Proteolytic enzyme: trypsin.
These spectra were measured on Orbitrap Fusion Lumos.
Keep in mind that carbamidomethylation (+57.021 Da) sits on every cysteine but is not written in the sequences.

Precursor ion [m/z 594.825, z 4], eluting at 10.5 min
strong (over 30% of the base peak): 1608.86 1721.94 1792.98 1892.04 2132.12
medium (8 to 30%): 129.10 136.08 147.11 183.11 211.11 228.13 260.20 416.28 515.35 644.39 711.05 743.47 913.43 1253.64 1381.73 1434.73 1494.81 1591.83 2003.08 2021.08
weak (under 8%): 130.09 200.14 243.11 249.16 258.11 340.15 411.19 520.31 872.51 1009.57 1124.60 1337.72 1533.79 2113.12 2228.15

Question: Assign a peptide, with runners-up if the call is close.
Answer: {"LNQEVALNLKEDHEVEVGVLK": 0.99}

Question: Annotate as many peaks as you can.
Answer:
1792.98 → y(16)
1892.04 → y(17)
2132.12 → y(19)-NH3
1721.94 → y(15)
1608.86 → y(14)
2021.08 → y(18)
1381.73 → y(12)
1494.81 → y(13)
228.13 → b(2)
260.20 → y(2)
147.11 → y(1)
211.11 → b(2)-NH3
743.47 → y(7)
2003.08 → y(18)-H2O
129.10 → y(1)-H2O
644.39 → y(6)
1591.83 → y(14)-NH3
416.28 → y(4)
515.35 → y(5)
1253.64 → y(11)
243.11 → internal NQ
872.51 → y(8)
130.09 → y(1)-NH3
1124.60 → y(10)
258.11 → internal QE
1009.57 → y(9)
200.14 → a(2)

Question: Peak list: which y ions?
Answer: y1, y2, y4, y5, y6, y7, y8, y9, y10, y11, y12, y13, y14, y15, y16, y17 and y18.